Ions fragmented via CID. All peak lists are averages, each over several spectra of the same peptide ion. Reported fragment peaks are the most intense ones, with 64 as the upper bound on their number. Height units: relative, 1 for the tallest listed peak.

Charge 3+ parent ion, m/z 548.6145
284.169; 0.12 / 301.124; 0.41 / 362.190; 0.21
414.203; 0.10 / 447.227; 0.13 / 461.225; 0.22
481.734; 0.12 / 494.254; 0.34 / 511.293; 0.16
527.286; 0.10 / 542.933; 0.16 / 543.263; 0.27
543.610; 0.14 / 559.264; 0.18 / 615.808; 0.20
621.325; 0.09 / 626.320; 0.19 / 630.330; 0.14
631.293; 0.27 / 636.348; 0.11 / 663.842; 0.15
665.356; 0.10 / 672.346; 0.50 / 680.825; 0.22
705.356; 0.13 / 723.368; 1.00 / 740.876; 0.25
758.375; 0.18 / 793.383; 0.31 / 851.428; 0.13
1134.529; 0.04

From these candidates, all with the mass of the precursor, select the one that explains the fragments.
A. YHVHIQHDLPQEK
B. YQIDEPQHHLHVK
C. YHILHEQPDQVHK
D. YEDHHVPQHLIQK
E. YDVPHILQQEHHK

C, sequence YHILHEQPDQVHK. b and y ions matched: 3 for A, 2 for B, 17 for C, 1 for D and 3 for E.

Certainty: 0.99
Fragment ions: 284.169 [y2], 301.124 [b2], 362.190 [y6++], 414.203 [b3], 461.225 [b7++], 481.734 [y8-H2O++], 494.254 [y12+++], 511.293 [y4], 527.286 [b4], 542.933 [parent-NH3+++], 543.263 [parent-NH3+++ isotope], 559.264 [y9++], 615.808 [y10++], 626.320 [y5], 631.293 [b10++], 663.842 [y11-NH3++], 672.346 [y11++], 680.825 [b11++], 705.356 [y6-H2O], 723.368 [y6], 740.876 [y12++], 793.383 [b6], 851.428 [y7]